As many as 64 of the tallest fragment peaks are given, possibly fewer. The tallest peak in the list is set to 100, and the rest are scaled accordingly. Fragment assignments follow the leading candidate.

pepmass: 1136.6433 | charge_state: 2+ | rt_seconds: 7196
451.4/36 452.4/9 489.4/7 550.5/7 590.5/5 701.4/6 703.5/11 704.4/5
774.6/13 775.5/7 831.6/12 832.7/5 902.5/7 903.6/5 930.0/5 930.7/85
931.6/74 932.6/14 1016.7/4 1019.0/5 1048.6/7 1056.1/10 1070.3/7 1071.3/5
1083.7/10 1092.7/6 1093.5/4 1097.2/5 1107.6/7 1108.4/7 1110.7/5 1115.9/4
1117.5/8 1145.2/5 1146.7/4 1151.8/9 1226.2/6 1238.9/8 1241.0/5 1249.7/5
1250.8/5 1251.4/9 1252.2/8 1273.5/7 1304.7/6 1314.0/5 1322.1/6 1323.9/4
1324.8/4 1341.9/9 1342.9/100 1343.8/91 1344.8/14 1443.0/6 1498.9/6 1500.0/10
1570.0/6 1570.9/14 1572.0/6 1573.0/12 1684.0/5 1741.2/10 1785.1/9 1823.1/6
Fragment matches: 451.4 [y1]; 452.4 [y1 13C]; 489.4 [b2]; 550.5 [y2]; 590.5 [b3]; 701.4 [y3]; 703.5 [b4]; 704.4 [b4 13C]; 774.6 [b5]; 775.5 [b5 13C]; 831.6 [b6]; 832.7 [b6 13C]; 930.7 [b7]; 1117.5 [y7]; 1323.9 [b11-18]; 1341.9 [b11]; 1342.9 [y9]; 1343.8 [y9 13C]; 1443.0 [b12]; 1498.9 [y11]; 1570.0 [y12]
Possible sequences:
  [+304.2071]-AITIAGVPQSVTEC[+47.9847]VK[+304.2071] (90%)
Modifications: a TMTpro tag on the N-terminus, trioxidation on C14 and a TMTpro tag on K16
Formula: C86[13C]14H172N20[15N]4O32S
Calculated monoisotopic mass: 2271.2641 Da
Mass error: +3.5 ppm
Explained intensity: 54%
Cleavages seen: 12 of 15
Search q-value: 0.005
Protein match: Poly(rC)-binding protein 1 (PCBP1, Q15365)
Order not fixed by the main ion series: A1-I2, P8-Q9, S10-V11

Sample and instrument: Organism of origin: Homo sapiens. Experimental condition: strain: Ramos; material: cells. The peptides result from digestion with trypsin. Precursors were fragmented using CID. MS2 resolution: low (0.5 m/z tolerance).